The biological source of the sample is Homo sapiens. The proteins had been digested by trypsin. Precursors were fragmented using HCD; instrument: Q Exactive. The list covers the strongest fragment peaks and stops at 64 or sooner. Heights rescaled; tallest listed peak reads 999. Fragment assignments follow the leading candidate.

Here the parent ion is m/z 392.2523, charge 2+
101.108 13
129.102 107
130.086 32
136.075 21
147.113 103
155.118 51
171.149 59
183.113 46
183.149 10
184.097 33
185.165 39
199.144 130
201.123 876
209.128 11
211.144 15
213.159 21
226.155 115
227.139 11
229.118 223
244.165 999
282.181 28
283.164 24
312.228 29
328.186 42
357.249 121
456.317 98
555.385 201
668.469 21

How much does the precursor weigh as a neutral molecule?
Result 782.490 Da; calc: (m/z − 1.00728) × 2.

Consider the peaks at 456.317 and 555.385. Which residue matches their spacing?
Spacing 99.068 -> valine (V), residue mass 99.068.

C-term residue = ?
K, lysine.

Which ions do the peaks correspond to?
ion	m/z
y2	244.165
a2	201.123
b2	229.118
y5	555.385
int. VV	199.144
y3	357.249
y2-H2O	226.155
y1-H2O	129.102
y1	147.113
y4	456.317
int. VV-CO	171.149
b3	328.186
int. LV-CO	185.165
y1-NH3	130.086
int. LVV	312.228
int. LV	213.159
y6	668.469
int. IP	211.144
immonium K	101.108
y2-NH3	227.139
int. IP-CO	183.149

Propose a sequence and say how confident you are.
#1 N[Deamidated]LVVIPK (confidence 99%)